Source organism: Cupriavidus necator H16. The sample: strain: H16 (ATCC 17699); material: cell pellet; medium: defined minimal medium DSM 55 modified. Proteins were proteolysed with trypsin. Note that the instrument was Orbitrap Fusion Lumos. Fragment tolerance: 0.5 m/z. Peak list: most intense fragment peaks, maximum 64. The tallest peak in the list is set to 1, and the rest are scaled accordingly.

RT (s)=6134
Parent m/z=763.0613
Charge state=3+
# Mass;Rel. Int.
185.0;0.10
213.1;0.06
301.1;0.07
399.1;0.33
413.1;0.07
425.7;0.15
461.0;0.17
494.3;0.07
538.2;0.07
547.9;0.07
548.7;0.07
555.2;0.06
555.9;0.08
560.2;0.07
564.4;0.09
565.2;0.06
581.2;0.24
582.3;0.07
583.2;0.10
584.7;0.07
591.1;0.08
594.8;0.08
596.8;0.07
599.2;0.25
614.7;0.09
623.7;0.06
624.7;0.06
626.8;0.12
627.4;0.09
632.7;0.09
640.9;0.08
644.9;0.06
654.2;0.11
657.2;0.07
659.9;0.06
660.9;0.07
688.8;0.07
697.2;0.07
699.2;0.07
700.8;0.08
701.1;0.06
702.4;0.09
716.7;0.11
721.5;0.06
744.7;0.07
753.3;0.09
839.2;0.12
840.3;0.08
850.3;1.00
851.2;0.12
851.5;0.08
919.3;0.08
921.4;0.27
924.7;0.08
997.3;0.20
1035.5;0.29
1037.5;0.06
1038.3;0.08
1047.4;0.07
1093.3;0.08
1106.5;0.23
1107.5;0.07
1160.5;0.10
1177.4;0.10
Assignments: 538.2 -> y4, 753.3 -> y6 +SQ, 850.3 -> y7 +P, 425.7 -> y7++, 921.4 -> y8 +A, 1035.5 -> y9 +N, 1106.5 -> y10 +A, 1177.4 -> y11 +A, 1093.3 -> y21++, 301.1 -> b3 +TAQ, 599.2 -> b6 +QGI, 997.3 -> b10, 555.9 -> b11++ +L, 591.1 -> b12++ +A, 626.8 -> b13++ +A, 1160.5 -> y11-NH3, 581.2 -> b6-H2O, 582.3 -> b6-H2O 13C, 851.2 -> y7 13C, 1107.5 -> y10 13C
First choice: TAQQGIPVSDLAANAPSQYTVR
Confidence: 99%
Modified residues: none | Molecular formula: C98H159N29O34 | Monoisotopic mass: 2286.1604 Da | Mass error: +0.7 ppm | Matched intensity: 50% | Bond coverage: 11 of 21 | Protein: LysM peptidoglycan-binding domain-containing protein (H16_A3701, Q0K5G4) | Protein's organism: Cupriavidus necator